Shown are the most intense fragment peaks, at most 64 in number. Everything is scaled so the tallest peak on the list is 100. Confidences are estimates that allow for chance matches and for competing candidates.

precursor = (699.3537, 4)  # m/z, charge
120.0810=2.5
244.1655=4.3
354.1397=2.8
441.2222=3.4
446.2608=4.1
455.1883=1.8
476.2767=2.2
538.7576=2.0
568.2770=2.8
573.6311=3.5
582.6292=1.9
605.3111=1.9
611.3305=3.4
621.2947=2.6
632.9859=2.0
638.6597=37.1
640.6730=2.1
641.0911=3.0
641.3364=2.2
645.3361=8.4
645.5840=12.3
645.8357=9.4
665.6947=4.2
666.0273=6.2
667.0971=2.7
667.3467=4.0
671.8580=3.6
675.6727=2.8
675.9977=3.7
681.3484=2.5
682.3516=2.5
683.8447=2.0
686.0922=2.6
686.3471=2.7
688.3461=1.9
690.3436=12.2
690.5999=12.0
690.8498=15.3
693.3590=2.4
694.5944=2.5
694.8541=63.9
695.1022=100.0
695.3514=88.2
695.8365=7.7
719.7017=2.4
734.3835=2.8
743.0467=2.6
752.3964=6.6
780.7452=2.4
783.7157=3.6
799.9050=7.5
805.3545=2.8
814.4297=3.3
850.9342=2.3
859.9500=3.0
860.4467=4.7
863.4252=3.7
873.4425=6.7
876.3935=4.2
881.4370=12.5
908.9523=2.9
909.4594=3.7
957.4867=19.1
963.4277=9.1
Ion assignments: 120.0810 immonium F, 244.1655 y2, 354.1397 b3, 441.2222 b8 2+, 446.2608 y4, 455.1883 b4, 538.7576 y10 2+, 568.2770 b5, 573.6311 b16 3+, 582.6292 y16 3+, 611.3305 b17 3+, 621.2947 b6-H2O, 638.6597 y18 3+, 645.3361 y24 4+, 645.5840 y24 4+ 13C, 645.8357 y24 4+ 13C2, 667.0971 y25 4+, 667.3467 y25 4+ 13C, 682.3516 b13-H2O 2+, 694.8541 prec-H2O 4+, 695.1022 prec-NH3 4+, 695.3514 prec-NH3 4+ 13C, 734.3835 b7-H2O, 743.0467 y21 3+, 752.3964 b7, 780.7452 y22 3+, 783.7157 b22 3+, 799.9050 y15 2+, 805.3545 y7, 814.4297 y23 3+, 850.9342 b16-H2O 2+, 859.9500 b16 2+, 860.4467 b16 2+ 13C, 863.4252 b8-H2O, 873.4425 y16 2+, 876.3935 y8, 881.4370 b8, 908.9523 y17 2+, 909.4594 y17 2+ 13C, 957.4867 y18 2+, 963.4277 y9
Top candidate: ESHTLALEPAFGKISHLSADEDTTPK
Match confidence: 99%
Mods: none; Share of listed intensity explained: 82%; Bond coverage: 16 of 25; Precursor neutral mass: 2793.386 Da; Residues the ladder does not order: A6-L7, G12-H16, D20-D22, P25-K26

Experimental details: Sample details: run type: standard. Method used for fragmentation: HCD. Origin: chemical peptide synthesis.